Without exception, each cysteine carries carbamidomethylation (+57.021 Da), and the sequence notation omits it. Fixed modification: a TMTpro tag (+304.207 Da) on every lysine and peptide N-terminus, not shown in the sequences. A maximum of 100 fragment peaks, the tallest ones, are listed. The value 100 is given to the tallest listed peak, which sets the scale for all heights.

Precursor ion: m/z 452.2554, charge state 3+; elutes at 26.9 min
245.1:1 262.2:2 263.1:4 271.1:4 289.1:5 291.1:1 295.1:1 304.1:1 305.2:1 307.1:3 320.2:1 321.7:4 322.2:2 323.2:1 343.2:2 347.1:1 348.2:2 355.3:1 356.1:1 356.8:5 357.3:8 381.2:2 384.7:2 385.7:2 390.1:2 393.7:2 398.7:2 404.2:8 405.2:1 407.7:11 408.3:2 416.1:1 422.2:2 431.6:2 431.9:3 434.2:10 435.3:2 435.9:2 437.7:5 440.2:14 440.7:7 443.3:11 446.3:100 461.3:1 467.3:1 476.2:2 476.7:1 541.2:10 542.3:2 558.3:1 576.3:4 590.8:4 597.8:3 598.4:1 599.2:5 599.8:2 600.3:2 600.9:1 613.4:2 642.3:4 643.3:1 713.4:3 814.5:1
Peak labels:
m/z 404.2: y4
m/z 541.2: y5
m/z 271.1: y5^2+
m/z 642.3: y6
m/z 321.7: y6^2+
m/z 434.2: y8^2+
m/z 576.3: b3
m/z 713.4: b4
m/z 357.3: b4^2+
m/z 407.7: b5^2+
m/z 590.8: b9^2+
m/z 348.2: a1
m/z 446.3: precursor-H2O^3+
m/z 405.2: y4 isotope
m/z 542.3: y5 isotope
m/z 643.3: y6 isotope
Top hit: ALSHTHGATR
Chance of being right: 99%
Not ruled out: none
Modifications: only the fixed ones; Theoretical neutral mass: 1353.7438 Da; Precursor mass error: +0.4 ppm; Organism: Streptomyces formicae

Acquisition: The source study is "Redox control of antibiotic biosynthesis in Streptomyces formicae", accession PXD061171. The sample comes from Streptomyces formicae. Proteolytic enzyme: trypsin. The peptide ions were fragmented by CID; the mass spectrometer was Orbitrap Eclipse. Fragments were measured at unit resolution, so match them within 0.5 m/z.